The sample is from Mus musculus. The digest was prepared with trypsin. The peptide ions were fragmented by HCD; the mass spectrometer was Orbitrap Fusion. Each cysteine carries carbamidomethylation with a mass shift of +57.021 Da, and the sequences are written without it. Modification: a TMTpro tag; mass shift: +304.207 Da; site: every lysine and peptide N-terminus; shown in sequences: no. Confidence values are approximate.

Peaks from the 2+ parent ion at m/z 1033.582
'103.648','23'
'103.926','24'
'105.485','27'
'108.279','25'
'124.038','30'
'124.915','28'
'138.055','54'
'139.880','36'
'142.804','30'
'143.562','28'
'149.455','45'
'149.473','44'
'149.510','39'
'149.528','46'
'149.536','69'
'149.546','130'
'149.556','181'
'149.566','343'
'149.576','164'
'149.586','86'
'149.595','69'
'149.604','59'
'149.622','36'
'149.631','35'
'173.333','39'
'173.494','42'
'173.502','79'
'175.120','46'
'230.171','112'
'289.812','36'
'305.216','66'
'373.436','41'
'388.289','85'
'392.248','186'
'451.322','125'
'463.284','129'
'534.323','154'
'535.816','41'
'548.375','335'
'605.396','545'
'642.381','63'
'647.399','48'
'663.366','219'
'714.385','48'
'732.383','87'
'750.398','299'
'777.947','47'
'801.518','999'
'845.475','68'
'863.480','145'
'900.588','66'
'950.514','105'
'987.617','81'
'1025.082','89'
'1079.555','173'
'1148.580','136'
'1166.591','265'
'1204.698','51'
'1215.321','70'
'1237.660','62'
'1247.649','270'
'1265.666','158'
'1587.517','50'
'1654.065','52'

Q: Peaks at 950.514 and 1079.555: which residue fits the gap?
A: The residue matching the gap of 129.041 is glutamate (E), residue mass 129.043.

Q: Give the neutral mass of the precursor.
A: 2065.149 Da, from (m/z − 1.00728) × 2.

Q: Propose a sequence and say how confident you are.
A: SAAESISESVPVGPK
Probability correct: 99%

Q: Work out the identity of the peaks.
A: 305.216 whole tag; 392.248 b1+; 451.322 y1+; 463.284 b2+; 534.323 b3+; 548.375 y2+; 605.396 y3+; 663.366 b4+; 732.383 b5-H2O+; 750.398 b5+; 801.518 y5+; 845.475 b6-H2O+; 863.480 b6+; 900.588 y6+; 950.514 b7+; 987.617 y7+; 1025.082 p-NH3++; 1079.555 b8+; 1148.580 b9-H2O+; 1166.591 b9+; 1237.660 a10+; 1247.649 b10-H2O+; 1265.666 b10+

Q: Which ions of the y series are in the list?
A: y1, y2, y3, y5, y6 and y7.

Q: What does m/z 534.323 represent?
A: At m/z 534.323: b3+, corresponding to the first 3 residues (SAA), charge 1+.

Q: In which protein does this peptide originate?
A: Ubiquitin carboxyl-terminal hydrolase 5 (Usp5, P56399), residues 779 to 793.